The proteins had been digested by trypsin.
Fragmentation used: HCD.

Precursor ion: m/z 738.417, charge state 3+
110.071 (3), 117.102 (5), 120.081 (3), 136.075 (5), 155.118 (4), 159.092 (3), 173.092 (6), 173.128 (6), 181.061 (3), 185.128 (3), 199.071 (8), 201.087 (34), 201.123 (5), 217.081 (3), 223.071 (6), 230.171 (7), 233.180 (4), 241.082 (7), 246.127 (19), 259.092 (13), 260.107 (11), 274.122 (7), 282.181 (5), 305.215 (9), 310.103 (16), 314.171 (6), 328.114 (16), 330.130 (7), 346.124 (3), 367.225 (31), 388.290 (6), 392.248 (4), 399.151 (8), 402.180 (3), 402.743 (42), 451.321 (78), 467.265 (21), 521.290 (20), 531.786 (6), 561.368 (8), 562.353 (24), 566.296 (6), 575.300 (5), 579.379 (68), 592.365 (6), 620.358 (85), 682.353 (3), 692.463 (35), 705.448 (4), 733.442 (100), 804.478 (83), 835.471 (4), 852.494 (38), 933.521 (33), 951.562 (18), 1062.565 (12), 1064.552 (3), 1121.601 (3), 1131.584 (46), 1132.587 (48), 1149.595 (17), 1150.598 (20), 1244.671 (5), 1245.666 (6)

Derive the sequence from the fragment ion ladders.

The 3+ precursor at m/z 738.417 corresponds to a neutral mass of 2212.229 Da.

y ladder, read from the C-terminal end, beginning with water plus a proton (19.018):
y1 451.321: +432.303 = K(+304.21)
y2 579.379: +128.058 = Q
y3 692.463: +113.084 = L/I
y4 852.494: +160.031 = C(+57.02)
y5 951.562: +99.068 = V
MH+ minus the last y ion: 1261.67 = unidentified residues

Beginning at a proton (1.007), read the b ions from the N-terminus:
b1 392.248: +391.241 = S with the terminal +304.21
b2 521.290: +129.042 = E
b3 620.358: +99.068 = V
b4 733.442: +113.084 = L/I
b5 804.478: +71.036 = A
b6 933.521: +129.043 = E
b7 1062.565: +129.044 = E
b8 1149.595: +87.030 = S

Across the two ladders, b 1149.595 to the complement of y 951.562: 113.09 = L/I

We match the spectrum to (tmtpro)-SEVLAEESIVC(cam)LQK(tmtpro), calculated mass 2212.227 Da. The ladders do not distinguish L from I.

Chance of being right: 0.99
Explained peaks:
173.092	internal-AE-CO
173.128	internal-SI-CO
185.128	internal-LA
199.071	internal-ES-H2O
201.087	internal-AE
201.123	internal-SI
217.081	internal-ES
241.082	internal-EE-H2O
246.127	internal-C(cam)L-CO
259.092	internal-EE
260.107	internal-VC(cam)
274.122	internal-C(cam)L
305.215	whole tag
314.171	internal-LAE
328.114	internal-EES-H2O
330.130	internal-AEE
346.124	internal-EES
392.248	b1
402.180	internal-C(cam)LQ
451.321	y1
521.290	b2
561.368	y2-H2O
562.353	y2-NH3
579.379	y2
592.365	a3
620.358	b3
692.463	y3
705.448	a4
733.442	b4
804.478	b5
835.471	y4-NH3
852.494	y4
933.521	b6
951.562	y5
1062.565	b7
1121.601	a8
1131.584	b8-H2O
1132.587	b8-H2O isotope
1149.595	b8
1150.598	b8 isotope
1244.671	b9-H2O
1245.666	b9-H2O isotope